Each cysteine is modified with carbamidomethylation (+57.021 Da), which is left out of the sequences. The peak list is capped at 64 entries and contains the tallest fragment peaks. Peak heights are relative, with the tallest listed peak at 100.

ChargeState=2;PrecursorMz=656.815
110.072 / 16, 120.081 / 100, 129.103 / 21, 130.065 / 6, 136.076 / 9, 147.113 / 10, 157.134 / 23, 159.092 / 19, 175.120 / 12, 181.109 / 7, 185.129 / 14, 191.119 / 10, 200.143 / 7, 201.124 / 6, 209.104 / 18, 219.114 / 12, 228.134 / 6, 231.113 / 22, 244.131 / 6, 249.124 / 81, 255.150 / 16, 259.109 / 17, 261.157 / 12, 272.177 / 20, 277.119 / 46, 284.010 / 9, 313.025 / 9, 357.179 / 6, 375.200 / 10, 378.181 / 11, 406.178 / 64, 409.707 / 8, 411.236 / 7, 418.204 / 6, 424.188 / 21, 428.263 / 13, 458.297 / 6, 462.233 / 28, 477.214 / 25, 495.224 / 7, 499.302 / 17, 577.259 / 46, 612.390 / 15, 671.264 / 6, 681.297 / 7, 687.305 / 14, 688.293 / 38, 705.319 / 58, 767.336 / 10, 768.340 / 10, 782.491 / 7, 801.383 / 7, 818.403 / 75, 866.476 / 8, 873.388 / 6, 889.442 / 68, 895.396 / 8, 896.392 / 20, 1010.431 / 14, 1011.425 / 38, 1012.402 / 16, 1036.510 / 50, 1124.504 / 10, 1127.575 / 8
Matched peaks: 147.113 = y1 +K; 261.157 = y2 +N; 375.200 = y3 +N; 462.233 = y4 +S; 577.259 = y5 +D; 705.319 = y6 +Q; 818.403 = y7 +L; 409.707 = y7^2+; 889.442 = y8 +A; 1036.510 = y9 +F; 277.119 = b2 +EF; 424.188 = b3 +F; 495.224 = b4 +A; 129.103 = y1-18; 244.131 = y2-17; 687.305 = y6-18; 688.293 = y6-17; 801.383 = y7-17; 259.109 = b2-18; 406.178 = b3-18; 477.214 = b4-18; 249.124 = a2; 157.134 = int(AL-28); 185.129 = int(AL); 191.119 = int(FA-28); 219.114 = int(FA); 357.179 = int(LQD); 120.081 = immonium F
Best match: EFFALQDSNNK, high, 99%
PTMs: none | Backbone bonds with an ion: 9 of 10 | From protein: Homer protein homolog 3 (HOMER3, Q9NSC5) | Residues: 188-198 | Order not shown by the fragments: E1-F2

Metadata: Sampled organism(s): Homo sapiens. Fragmentation | HCD.